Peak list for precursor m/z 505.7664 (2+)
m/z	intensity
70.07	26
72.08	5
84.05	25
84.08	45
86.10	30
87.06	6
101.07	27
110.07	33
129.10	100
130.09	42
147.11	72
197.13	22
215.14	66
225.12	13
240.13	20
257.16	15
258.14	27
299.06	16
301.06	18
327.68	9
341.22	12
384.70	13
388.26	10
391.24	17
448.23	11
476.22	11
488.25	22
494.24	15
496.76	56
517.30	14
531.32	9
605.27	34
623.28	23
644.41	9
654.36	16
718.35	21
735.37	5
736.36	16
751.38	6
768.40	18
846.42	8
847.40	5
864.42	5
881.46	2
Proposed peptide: ELNHEIQK [secure]
Chemical formula: C43H71N13O15
Monoisotopic mass: 1009.5193 Da
Matched intensity: 79%
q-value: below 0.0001
Species: Mus musculus
Observed mass: 1009.518 Da
Order not fixed by the main ion series: E1-L2
Peak assignments: E-18 immonium = 84.05; K-17 immonium = 84.08; L/I immonium = 86.10; N immonium = 87.06; Q immonium = 101.07; H immonium = 110.07; y1-18 = 129.10; y1-17 = 130.09; y1 = 147.11; a2 = 215.14; b2-18 = 225.12; y2-18 = 257.16; y2-17 = 258.14; y5^2 = 327.68; y6^2 = 384.70; y3 = 388.26; b4-18 = 476.22; b4 = 494.24; precursor-18^2 = 496.76; y4 = 517.30; b5-18 = 605.27; b5 = 623.28; y5 = 654.36; b6-18 = 718.35; b6 = 736.36; y6-17 = 751.38; y6 = 768.40; b7-18 = 846.42; b7 = 864.42

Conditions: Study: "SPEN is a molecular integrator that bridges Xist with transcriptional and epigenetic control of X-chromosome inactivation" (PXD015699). The sample was taken from Mus musculus. Recorded for this sample: material: nuclear extract; extract: GFP-trap immunoprecipitate. Proteolysis was carried out with trypsin. MS2 spectra: HCD, acquired on Q Exactive HF-X.